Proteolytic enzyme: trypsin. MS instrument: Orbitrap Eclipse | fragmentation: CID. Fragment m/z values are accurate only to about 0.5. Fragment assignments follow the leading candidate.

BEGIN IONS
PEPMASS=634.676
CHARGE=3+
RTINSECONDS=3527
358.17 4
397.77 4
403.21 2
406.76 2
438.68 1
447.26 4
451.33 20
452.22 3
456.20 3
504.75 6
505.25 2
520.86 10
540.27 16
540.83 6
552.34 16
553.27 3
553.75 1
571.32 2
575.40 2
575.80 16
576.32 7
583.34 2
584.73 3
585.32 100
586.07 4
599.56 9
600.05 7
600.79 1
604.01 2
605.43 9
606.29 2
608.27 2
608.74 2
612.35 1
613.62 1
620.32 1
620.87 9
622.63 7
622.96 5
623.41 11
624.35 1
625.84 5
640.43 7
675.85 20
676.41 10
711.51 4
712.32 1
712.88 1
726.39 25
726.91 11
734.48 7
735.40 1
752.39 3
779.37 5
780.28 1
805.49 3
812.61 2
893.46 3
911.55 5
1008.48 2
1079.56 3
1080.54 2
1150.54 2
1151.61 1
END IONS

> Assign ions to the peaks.
- y1, 451.33
- y1 iso1, 452.22
- b6++, 504.75
- b7++, 540.27
- y2, 552.34
- b8++, 575.80
- b2, 583.34
- y3-H2O, 605.43
- y3-H2O iso1, 606.29
- y3, 623.41
- y3 iso1, 624.35
- b9++, 640.43
- b10++, 675.85
- b11++, 726.39
- y4-H2O, 734.48
- y4-H2O iso1, 735.40
- y4, 752.39
- b4, 779.37
- b4 iso1, 780.28
- y5-H2O, 805.49
- b5, 893.46
- b6, 1008.48
- b7, 1079.56
- b7 iso1, 1080.54
- b8, 1150.54
- b8 iso1, 1151.61

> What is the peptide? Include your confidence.
1. (+304.21)-YDPVNDAAEATK(+304.21) 99%

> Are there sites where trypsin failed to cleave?
Count: 0.

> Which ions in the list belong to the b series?
b2, b4, b5, b6, b7, b8, b9, b10 and b11.